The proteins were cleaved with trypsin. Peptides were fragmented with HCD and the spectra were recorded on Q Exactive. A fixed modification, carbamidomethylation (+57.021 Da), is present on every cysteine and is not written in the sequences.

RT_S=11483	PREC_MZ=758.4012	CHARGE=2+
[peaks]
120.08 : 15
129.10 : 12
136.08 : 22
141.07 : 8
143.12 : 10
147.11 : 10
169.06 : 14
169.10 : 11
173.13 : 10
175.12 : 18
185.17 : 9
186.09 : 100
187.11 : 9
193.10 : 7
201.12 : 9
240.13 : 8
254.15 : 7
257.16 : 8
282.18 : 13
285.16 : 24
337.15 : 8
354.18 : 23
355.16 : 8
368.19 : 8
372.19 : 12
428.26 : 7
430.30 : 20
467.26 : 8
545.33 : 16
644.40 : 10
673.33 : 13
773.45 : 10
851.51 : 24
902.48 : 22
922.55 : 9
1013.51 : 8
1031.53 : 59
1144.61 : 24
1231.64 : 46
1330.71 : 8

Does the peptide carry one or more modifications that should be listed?
No.

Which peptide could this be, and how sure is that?
1) ANVSIEEEVDGLIK (99%)

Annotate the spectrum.
147.11 → y1
430.30 → y4
545.33 → y5
644.40 → y6
902.48 → y8
1031.53 → y9
1144.61 → y10
1231.64 → y11
1330.71 → y12
186.09 → b2
285.16 → b3
372.19 → b4
129.10 → y1-18
1013.51 → y9-18
169.06 → b2-17
354.18 → b4-18
355.16 → b4-17
467.26 → b5-18
257.16 → a3
169.10 → internal VS-18
173.13 → internal SI-28
187.11 → internal VS
201.12 → internal SI

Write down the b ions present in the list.
b2, b3 and b4.